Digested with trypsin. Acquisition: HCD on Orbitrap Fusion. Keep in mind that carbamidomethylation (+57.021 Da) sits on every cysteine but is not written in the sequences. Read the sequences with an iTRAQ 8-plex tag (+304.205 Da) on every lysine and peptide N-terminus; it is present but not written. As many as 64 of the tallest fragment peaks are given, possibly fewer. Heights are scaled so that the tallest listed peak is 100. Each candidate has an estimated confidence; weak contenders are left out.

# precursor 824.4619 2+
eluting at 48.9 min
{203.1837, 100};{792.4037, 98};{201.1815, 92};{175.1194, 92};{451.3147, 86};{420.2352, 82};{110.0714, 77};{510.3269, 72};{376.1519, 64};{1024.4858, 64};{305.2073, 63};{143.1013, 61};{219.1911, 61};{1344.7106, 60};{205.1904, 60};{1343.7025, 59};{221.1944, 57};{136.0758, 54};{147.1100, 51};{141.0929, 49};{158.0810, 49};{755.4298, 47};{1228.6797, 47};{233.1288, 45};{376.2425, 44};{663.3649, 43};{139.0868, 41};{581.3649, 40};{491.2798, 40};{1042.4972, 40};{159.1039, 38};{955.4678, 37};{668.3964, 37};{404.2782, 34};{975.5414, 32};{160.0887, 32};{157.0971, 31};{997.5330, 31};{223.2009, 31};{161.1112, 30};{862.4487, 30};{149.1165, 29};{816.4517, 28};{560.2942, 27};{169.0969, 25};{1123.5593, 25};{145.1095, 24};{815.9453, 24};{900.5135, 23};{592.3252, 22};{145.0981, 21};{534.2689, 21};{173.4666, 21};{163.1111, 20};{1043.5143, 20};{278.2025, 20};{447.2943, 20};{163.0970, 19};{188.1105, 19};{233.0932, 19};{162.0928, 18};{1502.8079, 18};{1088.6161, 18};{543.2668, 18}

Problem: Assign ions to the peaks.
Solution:
Imm-H 110.0714
y1+ 175.1194
b1+ 420.2352
y4-NH3+ 543.2668
y4+ 560.2942
prec-NH3++ 815.9453
prec-NH3++ iso1 816.4517
b5+ 862.4487
y7+ 900.5135
b6+ 975.5414
b7+ 1088.6161
y10+ 1228.6797

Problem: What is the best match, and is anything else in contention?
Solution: DNTINLIHTFR
Confidence: almost certain, 99%

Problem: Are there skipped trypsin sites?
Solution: No missed sites.

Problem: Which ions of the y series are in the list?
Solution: y1, y4, y7 and y10.